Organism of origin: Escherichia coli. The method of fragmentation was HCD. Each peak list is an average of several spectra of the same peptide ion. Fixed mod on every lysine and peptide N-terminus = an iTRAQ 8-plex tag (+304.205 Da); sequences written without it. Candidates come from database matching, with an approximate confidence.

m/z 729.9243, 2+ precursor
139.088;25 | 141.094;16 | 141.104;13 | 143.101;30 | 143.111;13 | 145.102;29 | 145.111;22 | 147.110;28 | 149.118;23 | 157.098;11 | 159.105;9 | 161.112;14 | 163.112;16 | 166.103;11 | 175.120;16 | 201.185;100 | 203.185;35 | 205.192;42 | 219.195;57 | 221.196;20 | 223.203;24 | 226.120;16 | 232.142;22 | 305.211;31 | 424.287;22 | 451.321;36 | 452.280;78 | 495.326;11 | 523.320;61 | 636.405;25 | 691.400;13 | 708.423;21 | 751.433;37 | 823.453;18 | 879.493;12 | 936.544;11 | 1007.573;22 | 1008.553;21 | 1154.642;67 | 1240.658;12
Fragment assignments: [(451.321, "y1 +K"), (708.423, "y3 +QE"), (823.453, "y4 +D"), (936.544, "y5 +I"), (1007.573, "y6 +A"), (452.280, "b1 +F"), (523.320, "b2 +A"), (636.405, "b3 +I"), (751.433, "b4 +D"), (879.493, "b5 +Q"), (691.400, "y3-NH3"), (424.287, "a1"), (495.326, "a2"), (305.211, "intact tag")]
Candidates, best first:
#1 FAIDQEK: 0.99
Explained intensity: 36%; Cleavages seen: 6 of 6; Protein's organism: Escherichia coli; Stretches of unproven order: none